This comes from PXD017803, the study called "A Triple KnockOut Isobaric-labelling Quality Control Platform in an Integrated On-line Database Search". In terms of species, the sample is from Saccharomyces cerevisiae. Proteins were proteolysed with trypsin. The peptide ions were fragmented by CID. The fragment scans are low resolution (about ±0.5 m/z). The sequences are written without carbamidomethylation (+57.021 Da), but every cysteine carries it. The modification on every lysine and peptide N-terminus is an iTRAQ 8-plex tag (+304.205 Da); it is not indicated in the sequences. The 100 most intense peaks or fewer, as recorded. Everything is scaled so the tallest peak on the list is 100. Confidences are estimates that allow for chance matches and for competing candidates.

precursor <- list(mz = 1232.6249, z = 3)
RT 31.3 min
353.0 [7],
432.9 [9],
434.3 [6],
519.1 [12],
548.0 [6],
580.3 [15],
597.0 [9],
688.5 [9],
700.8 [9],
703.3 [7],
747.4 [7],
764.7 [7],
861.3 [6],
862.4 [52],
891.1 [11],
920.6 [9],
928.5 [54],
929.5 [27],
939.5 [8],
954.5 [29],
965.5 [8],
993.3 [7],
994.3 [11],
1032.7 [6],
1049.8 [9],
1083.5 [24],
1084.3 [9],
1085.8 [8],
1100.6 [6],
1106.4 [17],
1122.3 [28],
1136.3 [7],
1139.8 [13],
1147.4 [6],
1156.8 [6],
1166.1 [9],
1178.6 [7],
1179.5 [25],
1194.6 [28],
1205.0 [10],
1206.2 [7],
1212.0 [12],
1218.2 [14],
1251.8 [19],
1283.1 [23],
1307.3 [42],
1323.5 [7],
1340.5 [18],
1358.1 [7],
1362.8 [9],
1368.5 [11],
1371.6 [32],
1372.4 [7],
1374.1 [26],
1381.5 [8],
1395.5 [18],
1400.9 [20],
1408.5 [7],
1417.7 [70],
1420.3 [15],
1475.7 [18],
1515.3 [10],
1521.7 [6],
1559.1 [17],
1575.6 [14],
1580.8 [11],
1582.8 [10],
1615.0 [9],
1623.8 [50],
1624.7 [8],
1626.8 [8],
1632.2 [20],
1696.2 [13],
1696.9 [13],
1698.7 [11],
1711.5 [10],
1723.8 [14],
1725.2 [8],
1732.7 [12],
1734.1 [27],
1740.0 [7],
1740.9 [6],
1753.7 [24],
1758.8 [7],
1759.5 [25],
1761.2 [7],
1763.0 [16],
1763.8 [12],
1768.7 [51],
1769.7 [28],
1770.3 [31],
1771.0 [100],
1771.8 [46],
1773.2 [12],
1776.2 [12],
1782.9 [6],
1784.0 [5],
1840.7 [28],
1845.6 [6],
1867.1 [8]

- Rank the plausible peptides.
  1. ELTVDVAVIRPENDEEEIEQETGSEEK | 0.99

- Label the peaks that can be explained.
  580.3 y2 | 700.8 b10²⁺ | 747.4 b4 | 862.4 b5 | 928.5 b14²⁺ | 954.5 y6 | 1032.7 b7 | 1083.5 y7 | 1084.3 y7 iso1 | 1122.3 b17²⁺ | 1178.6 b18²⁺ | 1194.6 y8-NH3 | 1283.1 y19²⁺ | 1307.3 b20²⁺ | 1340.5 y9 | 1362.8 b21-H2O²⁺ | 1368.5 y21²⁺ | 1371.6 b21²⁺ | 1400.9 b10 | 1417.7 y22²⁺ | 1475.7 y23²⁺ | 1559.1 b25²⁺ | 1575.6 y25²⁺ | 1582.8 y11 | 1626.8 b12 | 1632.2 y26²⁺ | 1840.7 y13

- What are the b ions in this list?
  b4, b5, b7, b10, b12, b14, b17, b18, b20, b21 and b25.

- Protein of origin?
  Single-stranded nucleic acid-binding protein (SBP1, P10080), residues 266 to 292.